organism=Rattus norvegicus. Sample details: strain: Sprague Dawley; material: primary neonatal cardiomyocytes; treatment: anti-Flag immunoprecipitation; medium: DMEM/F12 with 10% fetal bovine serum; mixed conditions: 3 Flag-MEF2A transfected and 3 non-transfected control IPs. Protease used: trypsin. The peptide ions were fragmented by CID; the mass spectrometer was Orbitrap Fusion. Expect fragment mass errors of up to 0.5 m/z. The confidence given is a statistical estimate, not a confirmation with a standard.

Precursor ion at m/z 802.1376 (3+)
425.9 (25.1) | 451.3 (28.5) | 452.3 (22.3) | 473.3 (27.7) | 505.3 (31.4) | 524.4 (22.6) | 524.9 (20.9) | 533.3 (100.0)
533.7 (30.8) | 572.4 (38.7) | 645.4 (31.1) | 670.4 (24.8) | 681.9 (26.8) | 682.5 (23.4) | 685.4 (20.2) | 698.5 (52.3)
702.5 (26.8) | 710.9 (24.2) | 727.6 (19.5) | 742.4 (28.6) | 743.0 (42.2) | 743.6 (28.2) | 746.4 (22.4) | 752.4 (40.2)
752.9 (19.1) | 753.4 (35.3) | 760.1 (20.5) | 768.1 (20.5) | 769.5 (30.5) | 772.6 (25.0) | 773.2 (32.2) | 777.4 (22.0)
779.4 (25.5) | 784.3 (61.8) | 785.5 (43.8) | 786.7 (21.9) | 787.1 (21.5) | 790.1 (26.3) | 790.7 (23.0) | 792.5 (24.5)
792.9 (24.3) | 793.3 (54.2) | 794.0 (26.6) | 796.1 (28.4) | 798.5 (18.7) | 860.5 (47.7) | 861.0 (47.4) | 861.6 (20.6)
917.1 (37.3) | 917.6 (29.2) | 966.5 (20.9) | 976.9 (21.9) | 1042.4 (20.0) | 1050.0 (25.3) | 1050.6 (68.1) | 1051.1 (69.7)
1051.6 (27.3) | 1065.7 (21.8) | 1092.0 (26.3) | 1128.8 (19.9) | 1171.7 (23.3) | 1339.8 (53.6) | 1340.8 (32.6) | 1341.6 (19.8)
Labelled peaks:
* 473.3 = y4
* 572.4 = y5 +V
* 685.4 = y6 +I
* 798.5 = y7 +L
* 1171.7 = y10 +EED
* 1339.8 = y12 +PA
* 670.4 = y12++
* 425.9 = b2++ +(itraq8)-K(itraq8)L
* 1065.7 = b4 +SQ
* 533.3 = b4++
* 681.9 = b7++ +PAE
* 746.4 = b8++ +E
* 860.5 = b10++ +DL
* 917.1 = b11++ +I
* 966.5 = b12++ +V
* 1340.8 = y12 isotope
Leading candidate: (itraq8)-K(itraq8)LSQPAEEDLIVGLQR [99%]
Modified residues: an iTRAQ 8-plex tag on the N-terminus and an iTRAQ 8-plex tag on K1
Theoretical neutral mass: 2403.3947 Da
Precursor error: -1.5 ppm
Backbone bonds with an ion: 9 of 15
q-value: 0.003
Protein: Protein deacetylase HDAC6 (Hdac6, A0A1L5YJQ7)
Organism: Rattus norvegicus
Observed mass: 2403.391 Da
Stretches of unproven order: K1-L2, S3-Q4, P5-A6, G13-R16